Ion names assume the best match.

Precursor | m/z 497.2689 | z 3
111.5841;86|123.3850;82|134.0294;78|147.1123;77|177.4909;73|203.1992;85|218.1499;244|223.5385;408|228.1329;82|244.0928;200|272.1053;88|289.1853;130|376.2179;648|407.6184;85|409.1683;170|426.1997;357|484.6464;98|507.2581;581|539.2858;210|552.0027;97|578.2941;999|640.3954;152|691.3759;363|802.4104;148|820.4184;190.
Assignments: 147.11 -> y1, 218.15 -> y2, 289.19 -> y3, 376.22 -> y4, 507.26 -> y5, 578.29 -> y6, 691.38 -> y7, 820.42 -> y8, 228.13 -> b2, 802.41 -> y8-H2O, 426.20 -> b4-H2O, 539.29 -> b5-H2O, 244.09 -> int NE
Peptide candidates:
1) LNESIIEIAMSAAK, firm
Calculated monoisotopic mass: 1488.7858 Da
Mass error: -0.6 ppm
Intensity explained: 74%
Cleavages seen: 9 of 13
Protein's organism: Nitrososphaera viennensis
Measured neutral mass: 1488.785 Da

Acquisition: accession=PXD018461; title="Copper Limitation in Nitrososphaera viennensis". Organism: Nitrososphaera viennensis EN76. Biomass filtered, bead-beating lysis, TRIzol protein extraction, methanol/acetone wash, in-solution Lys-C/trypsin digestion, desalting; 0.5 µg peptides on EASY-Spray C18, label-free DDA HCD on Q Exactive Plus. Recorded for this sample: strain: EN76; material: cells; treatment: copper limitation (TETA chelator); time: 13 days; extract: TRIzol protein extract. Digestion was done with trypsin. Spectra were acquired on Q Exactive Plus. Fragment peaks have been charge-reduced to 1+ wherever their charge could be determined.